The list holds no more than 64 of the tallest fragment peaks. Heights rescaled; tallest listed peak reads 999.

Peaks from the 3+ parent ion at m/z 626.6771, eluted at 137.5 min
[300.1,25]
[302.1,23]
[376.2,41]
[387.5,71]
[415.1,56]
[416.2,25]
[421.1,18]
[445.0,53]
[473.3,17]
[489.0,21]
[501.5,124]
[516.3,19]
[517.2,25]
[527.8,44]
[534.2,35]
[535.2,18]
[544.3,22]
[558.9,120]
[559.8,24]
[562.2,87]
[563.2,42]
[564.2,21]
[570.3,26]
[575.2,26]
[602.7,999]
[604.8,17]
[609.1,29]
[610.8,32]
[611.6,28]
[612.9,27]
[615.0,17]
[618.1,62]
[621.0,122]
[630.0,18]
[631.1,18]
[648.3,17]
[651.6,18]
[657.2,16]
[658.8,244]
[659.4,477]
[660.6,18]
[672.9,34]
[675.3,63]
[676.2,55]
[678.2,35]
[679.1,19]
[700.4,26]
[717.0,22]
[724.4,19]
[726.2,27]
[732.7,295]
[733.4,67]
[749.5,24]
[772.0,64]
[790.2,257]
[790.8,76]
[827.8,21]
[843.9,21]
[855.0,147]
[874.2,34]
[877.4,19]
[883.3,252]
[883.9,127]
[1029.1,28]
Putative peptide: IGEDFISDLDQLRK[+229.1629]
Certainty: high, 99%
Formula: C80[13C]4H137N20[15N]O27
Theoretical neutral mass: 1877.0097 Da
Precursor error: -0.1 ppm
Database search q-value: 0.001
Organism: Homo sapiens
Measured neutral mass: 1877.009 Da
Stretches of unproven order: G2-E3, L9-R13
Assigned peaks: [(300.1, "b3"), (376.2, "y1"), (415.1, "b4"), (501.5, "y6^2+"), (558.9, "y7^2+"), (562.2, "b5"), (563.2, "b5 isotope"), (602.7, "y8^2+"), (621.0, "parent-H2O^3+"), (658.8, "y9^2+"), (675.3, "b6"), (732.7, "y10^2+"), (790.2, "y11^2+"), (877.4, "b8"), (883.3, "y13^2+")]

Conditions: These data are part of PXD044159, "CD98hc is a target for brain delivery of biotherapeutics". organism=Homo sapiens. Cleavage enzyme: trypsin. The fragmentation method was CID, and the measurements were made on Orbitrap Fusion. Fragment tolerance: 0.5 m/z.